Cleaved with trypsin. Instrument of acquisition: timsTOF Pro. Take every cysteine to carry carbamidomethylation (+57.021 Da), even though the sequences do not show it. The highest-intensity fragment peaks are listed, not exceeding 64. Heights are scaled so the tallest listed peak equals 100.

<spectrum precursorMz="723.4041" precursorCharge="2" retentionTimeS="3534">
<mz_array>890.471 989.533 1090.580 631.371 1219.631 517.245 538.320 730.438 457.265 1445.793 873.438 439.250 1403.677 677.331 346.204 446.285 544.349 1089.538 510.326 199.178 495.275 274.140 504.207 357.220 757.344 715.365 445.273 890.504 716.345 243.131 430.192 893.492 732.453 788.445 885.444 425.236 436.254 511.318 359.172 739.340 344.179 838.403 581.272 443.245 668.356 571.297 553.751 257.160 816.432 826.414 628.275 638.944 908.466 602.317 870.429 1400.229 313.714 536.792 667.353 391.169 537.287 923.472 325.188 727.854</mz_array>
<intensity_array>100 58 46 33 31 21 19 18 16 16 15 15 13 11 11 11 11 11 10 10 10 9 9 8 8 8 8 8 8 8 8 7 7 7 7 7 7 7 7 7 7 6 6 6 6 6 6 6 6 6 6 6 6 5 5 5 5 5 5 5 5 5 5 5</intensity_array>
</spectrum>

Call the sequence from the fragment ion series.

The precursor ion at m/z 723.4041 carries charge 2+, so its neutral mass is 1444.794 Da.

The y-ion series, read from the C-terminus, with a start of 19.018 (water plus a proton):
y ion 346.204: +327.186 = a stretch of undetermined residues
y ion 445.273: +99.069 = V
y ion 544.349: +99.076 = V
y ion 631.371: +87.022 = S
y ion 730.438: +99.067 = V
y ion 890.471: +160.033 = C(+57.02)
y ion 989.533: +99.062 = V
y ion 1090.580: +101.047 = T
y ion 1219.631: +129.051 = E
Delta mass, final y ion to intact peptide (MH+): 226.17 = a mass that would fit L/I + L/I

b fragments, read from the N-terminus, starting with one proton (1.007):
b ion 457.265: +456.258 = a stretch of undetermined residues
b ion 716.345: +259.080 = a gap that fits C(+57.02) + V, or M + Q (order open)

Partial sequence: [226.17 Da]ETVCVSVV[327.186 Da].

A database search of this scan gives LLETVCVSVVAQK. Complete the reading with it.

226.17 = LL (calculated 226.168)
327.186 = AQK (calculated 327.191)
Total: 1444.796 Da calculated, 1444.794 Da from the precursor.

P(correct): 0.99
Fragment annotation: 346.20 [y3] | 445.27 [y4] | 544.35 [y5] | 631.37 [y6] | 730.44 [y7] | 890.47 [y8] | 989.53 [y9] | 495.28 [y9²⁺] | 1090.58 [y10] | 1219.63 [y11] | 457.27 [b4] | 716.35 [b6] | 257.16 [y2-H2O] | 873.44 [y8-NH3] | 536.79 [y10-H2O²⁺] | 537.29 [y10-NH3²⁺] | 439.25 [b4-H2O] | 538.32 [b5-H2O] | 199.18 [a2] | 1445.79 [p] | 243.13 [int. LE] | 344.18 [int. LET] | 359.17 [int. VCV] | 443.25 [int. LETV]